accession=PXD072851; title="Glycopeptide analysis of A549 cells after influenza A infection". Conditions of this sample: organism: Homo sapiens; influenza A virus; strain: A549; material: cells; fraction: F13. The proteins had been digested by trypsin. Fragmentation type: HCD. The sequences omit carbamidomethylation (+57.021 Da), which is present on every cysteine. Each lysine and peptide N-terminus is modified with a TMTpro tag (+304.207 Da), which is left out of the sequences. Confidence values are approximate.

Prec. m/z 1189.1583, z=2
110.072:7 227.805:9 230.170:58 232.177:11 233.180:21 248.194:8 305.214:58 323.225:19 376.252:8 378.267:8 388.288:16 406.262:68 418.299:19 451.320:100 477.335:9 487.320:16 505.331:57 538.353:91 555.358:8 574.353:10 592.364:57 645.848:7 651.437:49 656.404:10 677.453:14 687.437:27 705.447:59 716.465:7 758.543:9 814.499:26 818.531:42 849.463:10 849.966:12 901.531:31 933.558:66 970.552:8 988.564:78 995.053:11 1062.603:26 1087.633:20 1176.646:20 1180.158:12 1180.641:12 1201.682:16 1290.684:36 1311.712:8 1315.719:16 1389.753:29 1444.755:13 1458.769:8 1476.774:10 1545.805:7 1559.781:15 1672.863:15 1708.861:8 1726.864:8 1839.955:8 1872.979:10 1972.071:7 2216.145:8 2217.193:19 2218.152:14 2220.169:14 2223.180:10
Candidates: {"TVSLLDENNVSSYLSK": "99%"}
Modified residues: only the fixed ones
Formula: C92[13C]14H175N21[15N]4O35
Precursor mass error: -0.5 ppm
Backbone bonds with an ion: 15 of 15
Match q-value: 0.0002
From protein: DNA-dependent protein kinase catalytic subunit (PRKDC, P78527)
Position in protein: 3303-3318
Taxon: Homo sapiens
Precursor neutral mass: 2376.302 Da
Residues whose order the peaks leave open: none
Interpreted peaks:
110.072 7 ?
227.805 9 ?
230.170 58 ?
232.177 11 ?
233.180 21 ?
248.194 8 ?
305.214 58 tag ion
323.225 19 ?
376.252 8 ?
378.267 8 a1+
388.288 16 ?
406.262 68 b1+
418.299 19 ?
451.320 100 y1+
477.335 9 a2+
487.320 16 b2-H2O+
505.331 57 b2+
538.353 91 y2+
555.358 8 ?
574.353 10 b3-H2O+
592.364 57 b3+
645.848 7 ?
651.437 49 y3+
656.404 10 ?
677.453 14 a4+
687.437 27 b4-H2O+
705.447 59 b4+
716.465 7 ?
758.543 9 ?
814.499 26 y4+
818.531 42 b5+
849.463 10 ?
849.966 12 ?
901.531 31 y5+
933.558 66 b6+
970.552 8 y6-H2O+
988.564 78 y6+
995.053 11 ?
1062.603 26 b7+
1087.633 20 y7+
1176.646 20 b8+
1180.158 12 precursor-H2O++
1180.641 12 precursor-NH3++
1201.682 16 y8+
1290.684 36 b9+
1311.712 8 ?
1315.719 16 y9+
1389.753 29 b10+
1444.755 13 y10+
1458.769 8 b11-H2O+
1476.774 10 b11+
1545.805 7 b12-H2O+
1559.781 15 y11+
1672.863 15 y12+
1708.861 8 b13-H2O+
1726.864 8 ?
1839.955 8 b14+
1872.979 10 y14+
1972.071 7 y15+
2216.145 8 ?
2217.193 19 ?
2218.152 14 ?
2220.169 14 ?
2223.180 10 ?